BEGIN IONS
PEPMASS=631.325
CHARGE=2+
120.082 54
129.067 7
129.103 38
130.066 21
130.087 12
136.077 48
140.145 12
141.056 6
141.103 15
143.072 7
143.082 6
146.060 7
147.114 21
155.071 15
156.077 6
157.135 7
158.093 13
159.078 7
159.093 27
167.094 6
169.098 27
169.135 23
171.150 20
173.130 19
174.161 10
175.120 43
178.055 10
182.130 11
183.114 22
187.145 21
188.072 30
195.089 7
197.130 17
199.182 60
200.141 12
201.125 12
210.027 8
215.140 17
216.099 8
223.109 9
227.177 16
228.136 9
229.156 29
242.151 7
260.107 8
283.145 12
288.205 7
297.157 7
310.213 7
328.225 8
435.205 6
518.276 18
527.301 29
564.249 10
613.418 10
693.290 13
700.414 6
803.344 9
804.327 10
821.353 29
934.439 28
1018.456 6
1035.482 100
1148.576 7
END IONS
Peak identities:
175.120: y1 +R
435.205: y3 +ME
564.249: y4 +E
693.290: y5 +E
821.353: y6 +Q
934.439: y7 +L
1035.482: y8 +T
1148.576: y9 +I
227.177: b2 +II
328.225: b3 +T
158.093: y1-NH3
803.344: y6-H2O
804.327: y6-NH3
1018.456: y8-NH3
310.213: b3-H2O
199.182: a2
Ranked matches:
1) IITLQEEMER (0.99)
Formula: C53H92N14O19S
Theoretical neutral mass: 1260.6384 Da
Intensity explained: 33%
Species: Homo sapiens
Neutral mass: 1260.635 Da
Order not shown by the fragments: M8-E9

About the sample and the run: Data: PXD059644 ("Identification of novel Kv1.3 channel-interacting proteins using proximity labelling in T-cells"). This one is from Homo sapiens. Experimental condition: strain: Jurkat clone E6-1; material: cells; medium: RPMI-1640 with 10% FBS. Proteins were proteolysed with trypsin. Data acquired on Q Exactive. These are deconvoluted peaks, so an ion of higher charge, the precursor included, can appear at its 1+ m/z.